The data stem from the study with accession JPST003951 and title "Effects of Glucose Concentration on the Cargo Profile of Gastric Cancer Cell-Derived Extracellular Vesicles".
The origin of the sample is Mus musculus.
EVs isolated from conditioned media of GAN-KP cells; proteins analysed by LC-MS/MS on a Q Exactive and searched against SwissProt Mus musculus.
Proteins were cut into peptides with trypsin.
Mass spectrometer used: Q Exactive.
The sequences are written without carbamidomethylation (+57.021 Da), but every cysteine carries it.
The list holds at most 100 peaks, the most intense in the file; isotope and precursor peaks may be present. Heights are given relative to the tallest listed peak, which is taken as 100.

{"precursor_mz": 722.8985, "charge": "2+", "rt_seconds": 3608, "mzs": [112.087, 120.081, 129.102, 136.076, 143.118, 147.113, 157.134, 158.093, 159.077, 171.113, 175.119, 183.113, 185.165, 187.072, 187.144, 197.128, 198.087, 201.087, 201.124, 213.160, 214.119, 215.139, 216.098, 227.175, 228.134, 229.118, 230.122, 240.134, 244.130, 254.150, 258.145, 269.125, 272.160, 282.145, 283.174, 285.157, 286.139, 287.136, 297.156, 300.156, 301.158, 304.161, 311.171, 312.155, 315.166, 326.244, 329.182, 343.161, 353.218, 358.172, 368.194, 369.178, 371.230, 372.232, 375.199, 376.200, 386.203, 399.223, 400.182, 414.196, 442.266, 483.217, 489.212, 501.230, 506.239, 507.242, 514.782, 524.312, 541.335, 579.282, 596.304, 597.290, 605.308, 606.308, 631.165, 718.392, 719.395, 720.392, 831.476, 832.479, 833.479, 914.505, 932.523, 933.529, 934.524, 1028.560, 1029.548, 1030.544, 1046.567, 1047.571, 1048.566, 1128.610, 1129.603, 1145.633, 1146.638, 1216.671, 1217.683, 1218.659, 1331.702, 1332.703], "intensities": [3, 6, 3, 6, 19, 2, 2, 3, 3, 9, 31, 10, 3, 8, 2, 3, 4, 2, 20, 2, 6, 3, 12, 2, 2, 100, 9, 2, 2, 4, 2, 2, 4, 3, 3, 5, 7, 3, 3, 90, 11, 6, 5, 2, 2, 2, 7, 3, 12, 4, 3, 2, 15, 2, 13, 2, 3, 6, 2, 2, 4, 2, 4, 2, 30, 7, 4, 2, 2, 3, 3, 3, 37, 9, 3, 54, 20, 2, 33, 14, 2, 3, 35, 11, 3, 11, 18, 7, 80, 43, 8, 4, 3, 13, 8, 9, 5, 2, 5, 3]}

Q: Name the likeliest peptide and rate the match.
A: LDAVNTLLVMAER
Chance of being right: 99%

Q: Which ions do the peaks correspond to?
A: 229.118 (b2), 300.156 (b3), 1046.567 (y9), 718.392 (y6), 1047.571 (y9 M+1), 605.308 (y5), 932.523 (y8), 831.476 (y7), 175.119 (y1), 506.239 (y4), 719.395 (y6 M+1), 201.124 (a2), 143.118 (int AV-CO), 1029.548 (y9-NH3), 371.230 (a4), 832.479 (y7 M+1), 1145.633 (y10), 375.199 (y3), 216.098 (int NT), 933.529 (y8 M+1), 1028.560 (y9-H2O), 301.158 (b3 M+1), 606.308 (y5 M+1), 230.122 (b2 M+1), 171.113 (int AV), 1216.671 (y11), 187.072 (int DA), 1146.638 (y10 M+1), 1048.566 (y9 M+2), 286.139 (int DAV), 1030.544 (y9-NH3 M+1), 329.182 (int NTL), 507.242 (y4 M+1), 214.119 (int VN), 399.223 (b4), 304.161 (y2), 311.171 (int NTL-H2O), 1217.683 (y11 M+1), 285.157 (int AVN), 1331.702 (y12), 442.266 (int NTLL), 358.172 (y3-NH3), 489.212 (y4-NH3), 1128.610 (y10-NH3), 198.087 (int NT-H2O), 514.782 (y9-H2O 2+), 272.160 (a3), 282.145 (b3-H2O), 287.136 (y2-NH3), 1332.703 (y12 M+1), 386.203 (int AVNT), 297.156 (int VNT-H2O), 215.139 (int TL), 596.304 (b6-H2O), 159.077 (int DA-CO), 597.290 (b6-NH3), 197.128 (int TL-H2O), 158.093 (y1-NH3), 112.087 (imm R-NH3), 185.165 (int LV-CO), 934.524 (y8 M+2), 914.505 (y8-H2O), 227.175 (int LL), 315.166 (int VNT), 213.160 (int LV), 372.232 (a4 M+1), 720.392 (y6 M+2), 833.479 (y7 M+2), 201.087 (int AE), 400.182 (int DAVN), 187.144 (int TL-CO), 376.200 (y3 M+1), 326.244 (int LLV)

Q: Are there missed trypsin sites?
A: The peptide contains none.

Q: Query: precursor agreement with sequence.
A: Calculated m/z: 722.8951; error: +4.8 ppm.